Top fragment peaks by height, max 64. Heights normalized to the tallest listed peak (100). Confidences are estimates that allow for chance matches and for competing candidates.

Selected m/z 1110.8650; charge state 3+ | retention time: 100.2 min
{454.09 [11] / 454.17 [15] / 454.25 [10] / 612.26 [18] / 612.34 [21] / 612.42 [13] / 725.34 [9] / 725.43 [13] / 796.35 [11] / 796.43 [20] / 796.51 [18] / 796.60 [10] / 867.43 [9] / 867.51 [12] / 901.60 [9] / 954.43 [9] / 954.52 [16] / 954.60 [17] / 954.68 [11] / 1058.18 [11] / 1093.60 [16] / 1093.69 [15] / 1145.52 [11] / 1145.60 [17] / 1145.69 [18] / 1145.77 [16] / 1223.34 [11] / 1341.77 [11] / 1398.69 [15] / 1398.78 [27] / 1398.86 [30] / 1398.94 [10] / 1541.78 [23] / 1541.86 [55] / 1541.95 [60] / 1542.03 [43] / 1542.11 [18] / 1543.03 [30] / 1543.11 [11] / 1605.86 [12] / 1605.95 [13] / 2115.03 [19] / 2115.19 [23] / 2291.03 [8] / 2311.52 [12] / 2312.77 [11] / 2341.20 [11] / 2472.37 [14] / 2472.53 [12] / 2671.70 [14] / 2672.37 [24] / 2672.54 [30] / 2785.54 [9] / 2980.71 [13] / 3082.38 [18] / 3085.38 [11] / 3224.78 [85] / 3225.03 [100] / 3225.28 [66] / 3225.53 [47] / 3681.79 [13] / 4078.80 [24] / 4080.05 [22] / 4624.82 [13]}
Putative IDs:
#1 SVC[Carbamidomethyl]QAIAEQTQNGAFTLIGGGDSASAAINM[Oxidation]GFK, fairly confident, 90%
Modified residues: carbamidomethylation on C3 and oxidation on M30
Theoretical neutral mass: 3329.5656 Da
Intensity explained: 22%
Source protein: Phosphoglycerate kinase (pgk, P62415)
Residues: 341-373
Neutral mass: 3329.573 Da
Identified fragments:
- y5+, 612.34
- y6+ +I, 725.43
- y7+ +A, 796.43
- y8+ +A, 867.51
- y9+ +S, 954.60
- y14+, 1341.77
- y15+ +G, 1398.86
- y22+, 2115.19
- y22++, 1058.18
- y25+ +QTQ, 2472.37
- y27+ +AE, 2672.54
- y28+ +I, 2785.54
- b15+, 1605.95
- b30+, 2980.71
- y32-H2O+, 3225.53
- b17-H2O++, 901.60

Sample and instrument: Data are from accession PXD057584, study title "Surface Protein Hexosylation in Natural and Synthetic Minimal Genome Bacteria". Species listed for the study: Mycoplasmoides genitalium G37 and Mycoplasma mycoides subsp. capri str. GM12. Stationary-phase cells grown in SP4 with maltose, PBS-washed, osmotically lysed, membranes pelleted at 36,000 x g; Rapigest, reduction/alkylation, trypsin/Lys-C digest, C18 cleanup; nanoLC C18 on Orbitrap Velos Pro, top-18 CID DDA. Conditions of this sample: strain: JCVI-Syn3A; material: membrane-enriched cell fraction; genotype: synthetic minimal genome; medium: SP4 medium with 3 mg/mL maltose; time: stationary phase; extract: trypsin/Lys-C digest, C18 cleanup. Proteins were cut into peptides with trypsin. Run on LTQ Orbitrap Velos Pro. Expect fragment mass errors of up to 0.5 m/z.